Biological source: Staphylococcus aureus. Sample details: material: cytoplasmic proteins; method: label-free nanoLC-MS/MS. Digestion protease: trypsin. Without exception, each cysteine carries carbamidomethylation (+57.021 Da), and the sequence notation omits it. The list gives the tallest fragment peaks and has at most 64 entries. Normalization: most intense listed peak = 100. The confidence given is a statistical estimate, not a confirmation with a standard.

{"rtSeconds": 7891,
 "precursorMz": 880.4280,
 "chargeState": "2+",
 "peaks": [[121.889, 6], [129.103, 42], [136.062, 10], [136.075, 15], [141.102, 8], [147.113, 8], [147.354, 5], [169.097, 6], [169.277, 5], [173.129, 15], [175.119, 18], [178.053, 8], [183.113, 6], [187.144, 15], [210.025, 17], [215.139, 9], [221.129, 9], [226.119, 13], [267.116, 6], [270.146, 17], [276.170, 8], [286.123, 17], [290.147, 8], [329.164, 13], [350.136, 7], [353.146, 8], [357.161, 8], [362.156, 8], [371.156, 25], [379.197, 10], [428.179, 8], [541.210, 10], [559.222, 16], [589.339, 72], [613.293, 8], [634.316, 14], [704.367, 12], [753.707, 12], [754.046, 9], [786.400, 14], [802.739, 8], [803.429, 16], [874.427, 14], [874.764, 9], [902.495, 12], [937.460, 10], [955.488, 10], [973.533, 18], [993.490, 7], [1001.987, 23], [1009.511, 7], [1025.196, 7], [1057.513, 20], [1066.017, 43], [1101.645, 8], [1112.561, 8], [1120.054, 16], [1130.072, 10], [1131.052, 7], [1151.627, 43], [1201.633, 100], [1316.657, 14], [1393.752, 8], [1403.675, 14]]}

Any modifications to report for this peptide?
Nope.

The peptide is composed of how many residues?
Length: 17 residues.

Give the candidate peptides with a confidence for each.
MGPASDPMAVVDPLTMK
Reliability: very strong, 99%
Alternative assignments: none close

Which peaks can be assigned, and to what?
y1-H2O+: 129.103
y1+: 147.113
int(GPA): 226.119
b3+: 286.123
a4+: 329.164
b4+: 357.161
int(PASD): 371.156
y3+: 379.197
b6-H2O+: 541.210
b6+: 559.222
y5+: 589.339
y6+: 704.367
y15++: 786.400
y7+: 803.429
y8+: 902.495
y9+: 973.533
y11+: 1201.633
y12+: 1316.657
y13+: 1403.675

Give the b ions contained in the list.
b3, b4 and b6.

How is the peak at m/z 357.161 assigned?
m/z 357.161 is identified as b4+, representing the first 4 residues (MGPA), charge 1+.

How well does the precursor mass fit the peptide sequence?
The expected m/z is 880.4250, making the error +3.4 ppm.